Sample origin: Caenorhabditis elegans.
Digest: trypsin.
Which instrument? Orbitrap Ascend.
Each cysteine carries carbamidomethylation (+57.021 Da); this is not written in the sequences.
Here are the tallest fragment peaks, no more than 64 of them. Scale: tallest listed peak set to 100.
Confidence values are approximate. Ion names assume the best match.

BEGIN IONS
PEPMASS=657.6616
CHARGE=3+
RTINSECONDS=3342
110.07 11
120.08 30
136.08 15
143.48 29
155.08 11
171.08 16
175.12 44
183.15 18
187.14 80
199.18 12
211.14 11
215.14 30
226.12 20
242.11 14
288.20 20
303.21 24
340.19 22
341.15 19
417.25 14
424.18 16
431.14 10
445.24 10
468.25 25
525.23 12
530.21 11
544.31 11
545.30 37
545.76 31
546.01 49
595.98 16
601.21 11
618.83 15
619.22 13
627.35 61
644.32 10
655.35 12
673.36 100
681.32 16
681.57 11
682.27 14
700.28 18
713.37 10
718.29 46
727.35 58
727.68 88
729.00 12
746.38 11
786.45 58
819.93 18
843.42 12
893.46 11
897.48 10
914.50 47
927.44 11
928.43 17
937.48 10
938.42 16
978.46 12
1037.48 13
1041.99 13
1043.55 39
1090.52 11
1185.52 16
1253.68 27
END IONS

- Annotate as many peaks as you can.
  175.12 → y1 +R
288.20 → y2 +I
417.25 → y3 +E
545.30 → y4 +Q
673.36 → y5 +Q
786.45 → y6 +I
914.50 → y7 +Q
1043.55 → y8 +E
1253.68 → y10 +PL
627.35 → y10++
619.22 → b6
718.29 → b7 +V
928.43 → b9 +PL
1185.52 → b11 +EQ
655.35 → y5-H2O
897.48 → y7-NH3
618.83 → y10-NH3++
171.08 → b2-H2O
242.11 → b3-H2O
601.21 → b6-H2O
700.28 → b7-H2O
183.15 → internal PL-CO
211.14 → internal PL
340.19 → internal PLE
431.14 → internal AEDD
468.25 → internal PLEQ

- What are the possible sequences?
  1) STAEDDVPLEQIQQEIR 99%

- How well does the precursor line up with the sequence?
  The deviation from the calculated m/z of 657.6604 is +1.9 ppm.

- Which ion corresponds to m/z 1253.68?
  At m/z 1253.68 the ion is y10, which denotes the last 10 residues (PLEQIQQEIR), charge 1+.

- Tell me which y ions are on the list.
  y1, y2, y3, y4, y5, y6, y7, y8 and y10.